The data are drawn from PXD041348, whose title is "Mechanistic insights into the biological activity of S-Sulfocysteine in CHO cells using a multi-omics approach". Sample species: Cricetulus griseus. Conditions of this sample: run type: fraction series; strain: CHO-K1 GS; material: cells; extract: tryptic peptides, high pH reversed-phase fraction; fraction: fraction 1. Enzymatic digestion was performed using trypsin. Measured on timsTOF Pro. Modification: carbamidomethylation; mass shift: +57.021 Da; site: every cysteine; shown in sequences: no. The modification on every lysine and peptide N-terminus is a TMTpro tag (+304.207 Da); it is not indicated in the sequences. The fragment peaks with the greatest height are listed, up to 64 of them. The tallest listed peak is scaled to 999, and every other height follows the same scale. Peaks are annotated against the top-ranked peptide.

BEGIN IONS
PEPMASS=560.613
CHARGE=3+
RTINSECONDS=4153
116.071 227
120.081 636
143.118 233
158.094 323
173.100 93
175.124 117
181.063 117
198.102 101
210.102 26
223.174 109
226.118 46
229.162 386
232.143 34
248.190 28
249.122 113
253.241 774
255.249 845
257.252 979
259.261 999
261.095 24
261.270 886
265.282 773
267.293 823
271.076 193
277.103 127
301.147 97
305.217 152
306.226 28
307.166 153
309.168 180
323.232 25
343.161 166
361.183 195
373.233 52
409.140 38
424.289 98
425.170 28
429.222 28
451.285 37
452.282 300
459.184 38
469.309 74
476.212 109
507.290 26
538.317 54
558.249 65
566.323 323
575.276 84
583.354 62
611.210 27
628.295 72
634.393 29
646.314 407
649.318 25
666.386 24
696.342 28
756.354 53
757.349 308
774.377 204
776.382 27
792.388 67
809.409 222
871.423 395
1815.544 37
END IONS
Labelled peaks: 120.081 is immonium F | 158.094 is y1-NH3 | 232.143 is y2 | 361.183 is y3 | 424.289 is a1 | 452.282 is b1 | 459.184 is y4-NH3 | 476.212 is y4 | 558.249 is y5-NH3 | 566.323 is b2 | 575.276 is y5 | 628.295 is y6-H2O | 646.314 is y6 | 666.386 is a3 | 756.354 is y7-H2O | 757.349 is y7-NH3 | 774.377 is y7 | 792.388 is b4-NH3 | 809.409 is b4 | 871.423 is y8
Interpretation: FNQDPQAVDEGR (99%)
Modifications: only the fixed ones
Elemental formula: C65[13C]7H111N19[15N]2O25
Calculated mass: 1678.8236 Da
From protein: Arginyl-tRNA--protein transferase 1 (Ate1, A0A8C2MA08)
Location: 497-508
Species: Cricetulus griseus
Neutral mass: 1678.817 Da
Stretches of unproven order: Q3-D4, G11-R12